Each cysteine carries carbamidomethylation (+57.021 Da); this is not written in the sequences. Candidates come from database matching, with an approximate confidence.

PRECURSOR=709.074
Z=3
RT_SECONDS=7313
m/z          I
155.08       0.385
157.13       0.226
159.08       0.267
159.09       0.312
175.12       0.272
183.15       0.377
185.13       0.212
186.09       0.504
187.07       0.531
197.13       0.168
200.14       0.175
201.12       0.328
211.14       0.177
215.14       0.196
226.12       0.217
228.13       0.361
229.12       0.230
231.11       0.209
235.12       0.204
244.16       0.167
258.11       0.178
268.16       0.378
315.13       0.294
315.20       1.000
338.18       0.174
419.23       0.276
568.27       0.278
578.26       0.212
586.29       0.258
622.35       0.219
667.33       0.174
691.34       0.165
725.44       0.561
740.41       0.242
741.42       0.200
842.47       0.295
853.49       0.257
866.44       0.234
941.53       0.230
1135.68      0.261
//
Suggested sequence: GAGEFTLPGLLKVTAQQVPAK (90%)
Modifications: none; Intensity explained: 36%; Cleavages seen: 7 of 20; Protein match: Histone-like DNA-binding protein (Rmet_4742, Q1LE22); Species: Cupriavidus metallidurans; Neutral mass: 2124.200 Da; Order not fixed by the main ion series: G1-G3, F5-L7, P8-K12, A15-V18, P19-K21
Peak labels:
* 315.20 = y3
* 741.42 = y7
* 842.47 = y8
* 941.53 = y9
* 725.44 = y14^2
* 186.09 = b3
* 315.13 = b4
* 200.14 = y2-H2O
* 201.12 = y2-NH3
* 258.11 = internal AGE
* 268.16 = internal LPG

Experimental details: Sample source (organism): Cupriavidus metallidurans CH34. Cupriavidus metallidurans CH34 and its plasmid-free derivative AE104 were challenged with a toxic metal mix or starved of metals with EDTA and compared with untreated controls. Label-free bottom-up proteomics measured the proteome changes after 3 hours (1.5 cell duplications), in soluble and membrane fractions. Digestion: trypsin. Spectra were recorded on Orbitrap Exploris 480 using HCD fragmentation.